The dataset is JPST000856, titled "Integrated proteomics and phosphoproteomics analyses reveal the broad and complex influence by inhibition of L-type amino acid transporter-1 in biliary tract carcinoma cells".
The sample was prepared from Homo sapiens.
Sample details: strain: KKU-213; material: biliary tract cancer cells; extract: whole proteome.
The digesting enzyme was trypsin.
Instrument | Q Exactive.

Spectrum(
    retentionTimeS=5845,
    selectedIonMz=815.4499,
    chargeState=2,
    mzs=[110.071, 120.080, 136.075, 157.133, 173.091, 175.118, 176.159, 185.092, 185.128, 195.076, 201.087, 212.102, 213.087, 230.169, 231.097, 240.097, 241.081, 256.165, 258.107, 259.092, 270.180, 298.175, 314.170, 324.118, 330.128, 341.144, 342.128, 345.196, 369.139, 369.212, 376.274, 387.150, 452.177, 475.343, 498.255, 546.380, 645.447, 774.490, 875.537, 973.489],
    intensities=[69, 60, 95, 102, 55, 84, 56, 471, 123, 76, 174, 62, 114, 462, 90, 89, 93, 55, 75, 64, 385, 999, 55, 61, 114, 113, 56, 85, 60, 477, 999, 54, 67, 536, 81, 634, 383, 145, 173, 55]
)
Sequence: (ac)-AALAEEQTEVAVK(tmt)
How sure: very high
Elemental formula: C68[13C]4H121N16[15N]O25
Theoretical neutral mass: 1628.8824 Da
Mass error: +1.7 ppm
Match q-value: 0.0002
From protein: Transcription initiation factor TFIID subunit 5 (TAF5, Q15542)
Protein positions: 2-14
Protein's organism: Homo sapiens
What each peak is: 157.133: internal-AL-CO, 173.091: internal-AE-CO, 185.092: b_2, 185.128: internal-AL, 201.087: internal-AE, 213.087: internal-TE-H2O, 230.169: intact tag, 231.097: internal-TE, 240.097: internal-EQ-H2O, 241.081: internal-EE-H2O, 256.165: internal-ALA, 258.107: internal-EQ, 259.092: internal-EE, 270.180: a_3, 298.175: b_3, 314.170: internal-LAE, 330.128: internal-AEE, 369.139: internal-EEQ-H2O, 369.212: b_4, 376.274: y_1, 387.150: internal-EEQ, 475.343: y_2, 498.255: b_5, 546.380: y_3, 645.447: y_4, 774.490: y_5, 875.537: y_6